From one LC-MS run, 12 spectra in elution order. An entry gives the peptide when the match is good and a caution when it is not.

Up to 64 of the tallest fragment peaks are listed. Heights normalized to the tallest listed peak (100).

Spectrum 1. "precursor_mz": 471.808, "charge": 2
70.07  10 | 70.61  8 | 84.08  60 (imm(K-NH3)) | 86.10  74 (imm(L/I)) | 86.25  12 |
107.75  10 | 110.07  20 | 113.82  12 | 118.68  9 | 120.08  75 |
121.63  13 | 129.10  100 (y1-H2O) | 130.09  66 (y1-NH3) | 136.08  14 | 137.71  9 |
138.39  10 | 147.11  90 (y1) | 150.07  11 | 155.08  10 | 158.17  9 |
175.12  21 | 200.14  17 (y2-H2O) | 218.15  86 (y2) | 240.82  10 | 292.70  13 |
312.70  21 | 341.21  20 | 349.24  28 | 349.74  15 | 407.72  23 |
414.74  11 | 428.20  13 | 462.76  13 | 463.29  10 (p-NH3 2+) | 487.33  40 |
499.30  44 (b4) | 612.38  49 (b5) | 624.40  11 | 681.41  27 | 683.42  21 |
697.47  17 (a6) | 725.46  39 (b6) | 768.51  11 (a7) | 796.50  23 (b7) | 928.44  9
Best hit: KRVDIIAK
P(correct): 70%
Other candidates: none close

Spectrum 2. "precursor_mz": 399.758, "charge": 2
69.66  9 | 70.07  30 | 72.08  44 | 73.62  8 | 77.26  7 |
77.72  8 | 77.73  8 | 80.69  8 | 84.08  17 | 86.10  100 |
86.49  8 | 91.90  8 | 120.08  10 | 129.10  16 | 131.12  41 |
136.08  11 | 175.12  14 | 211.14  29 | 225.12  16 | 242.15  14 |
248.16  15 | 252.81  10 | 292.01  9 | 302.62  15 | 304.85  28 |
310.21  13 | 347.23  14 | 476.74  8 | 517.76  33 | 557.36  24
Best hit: no reliable match

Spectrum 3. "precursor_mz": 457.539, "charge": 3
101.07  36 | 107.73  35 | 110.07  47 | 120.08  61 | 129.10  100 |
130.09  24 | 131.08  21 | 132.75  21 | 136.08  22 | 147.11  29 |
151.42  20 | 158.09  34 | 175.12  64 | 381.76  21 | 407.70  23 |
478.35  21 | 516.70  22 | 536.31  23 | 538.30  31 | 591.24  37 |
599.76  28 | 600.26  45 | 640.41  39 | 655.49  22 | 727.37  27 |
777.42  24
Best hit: none found

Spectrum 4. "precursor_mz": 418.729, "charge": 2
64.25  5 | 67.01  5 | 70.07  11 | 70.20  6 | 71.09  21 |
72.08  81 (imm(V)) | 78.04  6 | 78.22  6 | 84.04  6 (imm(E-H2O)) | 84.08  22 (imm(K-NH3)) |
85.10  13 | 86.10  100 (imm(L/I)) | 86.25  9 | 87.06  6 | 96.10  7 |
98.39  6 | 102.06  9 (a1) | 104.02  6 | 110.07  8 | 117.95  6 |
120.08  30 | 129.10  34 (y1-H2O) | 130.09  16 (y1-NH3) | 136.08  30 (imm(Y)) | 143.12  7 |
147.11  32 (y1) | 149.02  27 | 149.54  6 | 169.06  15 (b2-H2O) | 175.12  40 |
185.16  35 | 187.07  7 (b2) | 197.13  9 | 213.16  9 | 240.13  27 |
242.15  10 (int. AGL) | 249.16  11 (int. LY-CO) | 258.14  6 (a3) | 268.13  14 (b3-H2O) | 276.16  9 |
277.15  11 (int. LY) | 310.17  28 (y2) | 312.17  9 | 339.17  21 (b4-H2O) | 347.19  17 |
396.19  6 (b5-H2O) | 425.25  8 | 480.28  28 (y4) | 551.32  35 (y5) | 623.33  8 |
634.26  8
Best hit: EGVAGLYK
P(correct): 90%
Other candidates: none close

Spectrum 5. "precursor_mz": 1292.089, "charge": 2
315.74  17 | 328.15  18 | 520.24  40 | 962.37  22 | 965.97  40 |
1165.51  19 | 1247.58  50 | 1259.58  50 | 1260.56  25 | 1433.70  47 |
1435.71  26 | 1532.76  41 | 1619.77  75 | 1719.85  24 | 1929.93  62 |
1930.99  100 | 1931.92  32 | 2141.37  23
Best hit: no peptide assigned

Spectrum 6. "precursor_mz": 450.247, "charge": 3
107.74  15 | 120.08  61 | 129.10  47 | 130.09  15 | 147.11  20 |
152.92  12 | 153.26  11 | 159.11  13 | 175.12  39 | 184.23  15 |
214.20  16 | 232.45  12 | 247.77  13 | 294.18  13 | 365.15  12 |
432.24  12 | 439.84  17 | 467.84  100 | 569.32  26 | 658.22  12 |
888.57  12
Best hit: no confident match

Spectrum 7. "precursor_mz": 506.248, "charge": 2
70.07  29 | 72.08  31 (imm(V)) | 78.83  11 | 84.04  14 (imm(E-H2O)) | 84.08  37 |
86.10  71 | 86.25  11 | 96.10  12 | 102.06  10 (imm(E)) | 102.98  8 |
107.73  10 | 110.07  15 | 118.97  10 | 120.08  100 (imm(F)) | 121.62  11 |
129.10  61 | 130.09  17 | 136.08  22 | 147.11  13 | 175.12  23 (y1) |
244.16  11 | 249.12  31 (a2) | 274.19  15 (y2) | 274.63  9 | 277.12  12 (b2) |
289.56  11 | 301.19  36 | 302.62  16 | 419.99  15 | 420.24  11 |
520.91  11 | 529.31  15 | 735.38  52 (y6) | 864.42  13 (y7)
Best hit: FEGFQEVR
P(correct): 70%
Other candidates: none close

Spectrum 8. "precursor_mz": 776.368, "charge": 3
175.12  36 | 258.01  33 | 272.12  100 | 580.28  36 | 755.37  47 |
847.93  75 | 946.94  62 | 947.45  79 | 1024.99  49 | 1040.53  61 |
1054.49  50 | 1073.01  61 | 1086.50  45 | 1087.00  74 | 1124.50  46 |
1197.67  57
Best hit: unknown

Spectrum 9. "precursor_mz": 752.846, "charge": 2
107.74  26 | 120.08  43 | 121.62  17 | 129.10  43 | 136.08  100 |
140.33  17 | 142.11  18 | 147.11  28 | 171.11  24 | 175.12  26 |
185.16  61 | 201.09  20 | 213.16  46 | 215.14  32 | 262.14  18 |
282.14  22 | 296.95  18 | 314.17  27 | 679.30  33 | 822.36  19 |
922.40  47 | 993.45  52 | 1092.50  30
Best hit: not identified

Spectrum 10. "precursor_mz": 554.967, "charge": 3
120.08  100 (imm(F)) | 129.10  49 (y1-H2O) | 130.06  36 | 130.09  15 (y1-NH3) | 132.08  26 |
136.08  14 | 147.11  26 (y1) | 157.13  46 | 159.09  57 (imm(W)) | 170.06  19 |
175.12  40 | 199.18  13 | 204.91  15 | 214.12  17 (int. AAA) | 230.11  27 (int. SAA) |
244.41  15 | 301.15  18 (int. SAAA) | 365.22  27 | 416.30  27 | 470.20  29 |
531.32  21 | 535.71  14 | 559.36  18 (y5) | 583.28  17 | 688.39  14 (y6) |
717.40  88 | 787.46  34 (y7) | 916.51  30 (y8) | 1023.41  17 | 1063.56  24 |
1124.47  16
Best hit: WSAAAIFEVENGKIK
P(correct): 90%
Other candidates: none close

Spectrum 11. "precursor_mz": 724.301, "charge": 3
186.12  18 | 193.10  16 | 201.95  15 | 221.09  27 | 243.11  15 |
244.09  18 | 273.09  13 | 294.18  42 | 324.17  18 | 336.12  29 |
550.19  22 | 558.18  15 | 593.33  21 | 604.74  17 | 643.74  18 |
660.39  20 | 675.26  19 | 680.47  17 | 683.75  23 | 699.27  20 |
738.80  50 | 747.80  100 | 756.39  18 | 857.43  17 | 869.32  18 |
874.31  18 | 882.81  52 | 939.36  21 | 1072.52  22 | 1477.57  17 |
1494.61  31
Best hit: unknown

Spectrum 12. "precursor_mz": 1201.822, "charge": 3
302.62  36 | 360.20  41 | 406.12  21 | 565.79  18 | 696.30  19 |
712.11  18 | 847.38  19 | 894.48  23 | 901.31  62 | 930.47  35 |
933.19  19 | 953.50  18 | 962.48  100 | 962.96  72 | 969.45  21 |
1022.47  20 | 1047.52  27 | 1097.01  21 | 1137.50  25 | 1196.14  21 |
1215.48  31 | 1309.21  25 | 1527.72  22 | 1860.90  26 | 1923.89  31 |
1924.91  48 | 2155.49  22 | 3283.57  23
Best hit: none found

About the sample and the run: Taxonomy: Aspergillus brasiliensis CBS 101740. Recorded for this sample: strain: CBS 101740; material: conidia; treatment: pulsed light; dose: 1.24 J/cm2. Enzymatic digestion was performed using trypsin. Instrument used: Q Exactive HF.